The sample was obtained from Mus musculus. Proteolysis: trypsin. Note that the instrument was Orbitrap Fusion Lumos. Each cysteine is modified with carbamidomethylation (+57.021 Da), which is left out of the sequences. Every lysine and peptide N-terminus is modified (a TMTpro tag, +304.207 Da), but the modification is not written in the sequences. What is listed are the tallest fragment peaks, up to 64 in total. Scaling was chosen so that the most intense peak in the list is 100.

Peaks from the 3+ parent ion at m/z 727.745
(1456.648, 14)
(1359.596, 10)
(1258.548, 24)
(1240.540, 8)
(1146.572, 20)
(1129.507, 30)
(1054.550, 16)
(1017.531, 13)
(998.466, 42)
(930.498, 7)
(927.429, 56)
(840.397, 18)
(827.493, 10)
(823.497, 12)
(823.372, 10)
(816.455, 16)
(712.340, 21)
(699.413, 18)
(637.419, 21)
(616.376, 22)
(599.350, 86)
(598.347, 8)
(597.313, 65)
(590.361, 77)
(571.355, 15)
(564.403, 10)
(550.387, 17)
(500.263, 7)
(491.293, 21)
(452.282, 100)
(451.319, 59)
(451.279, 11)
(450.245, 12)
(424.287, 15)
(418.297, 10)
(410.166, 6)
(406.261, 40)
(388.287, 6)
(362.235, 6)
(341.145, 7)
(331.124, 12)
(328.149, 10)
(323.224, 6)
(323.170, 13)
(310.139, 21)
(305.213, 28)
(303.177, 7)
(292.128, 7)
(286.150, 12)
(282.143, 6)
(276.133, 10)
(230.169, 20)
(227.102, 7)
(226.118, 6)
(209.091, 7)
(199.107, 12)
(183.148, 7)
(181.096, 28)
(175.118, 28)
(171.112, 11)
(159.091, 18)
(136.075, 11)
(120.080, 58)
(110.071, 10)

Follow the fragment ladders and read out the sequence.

Precursor at m/z 727.745 and 3+, hence neutral mass 2180.213 Da.

y ions read from the C-terminal end; the starting point is water plus a proton (19.018):
y1 451.319: +432.301 = K(+304.21)
y2 550.387: +99.068 = V
y3 637.419: +87.032 = S
y4 823.497: +186.078 = W
From the last y ion up to MH+: 1357.72 = a gap of unknown composition

Starting from a proton (1.007), the b series reads from the N-terminus:
b1 491.293: +490.286 = W with the terminal +304.21
b2 590.361: +99.068 = V
b4 816.455: +226.094 = a gap that may be E + P (this step gives no order)
b5 930.498: +114.043 = N
b6 1017.531: +87.033 = S
b7 1146.572: +129.041 = E

The complement of y 823.497 lies 212.16 from b 1146.572: a gap that may be L/I + V (this step gives no order)

Partial sequence: WV<gap 226.094>NSE<gap 212.16>WSVK.

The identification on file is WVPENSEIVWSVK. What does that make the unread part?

226.094 = PE (calculated 226.095)
212.16 = IV (calculated 212.152)
Whole peptide: calculated 2180.213 Da, measured 2180.213.

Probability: 0.99
Peak annotations: 159.091 -> Imm-W | 305.213 -> tag ion | 331.124 -> int ENS | 341.145 -> int PEN | 451.319 -> y1 | 491.293 -> b1 | 550.387 -> y2 | 590.361 -> b2 | 637.419 -> y3 | 816.455 -> b4 | 823.497 -> y4 | 930.498 -> b5 | 1017.531 -> b6 | 1146.572 -> b7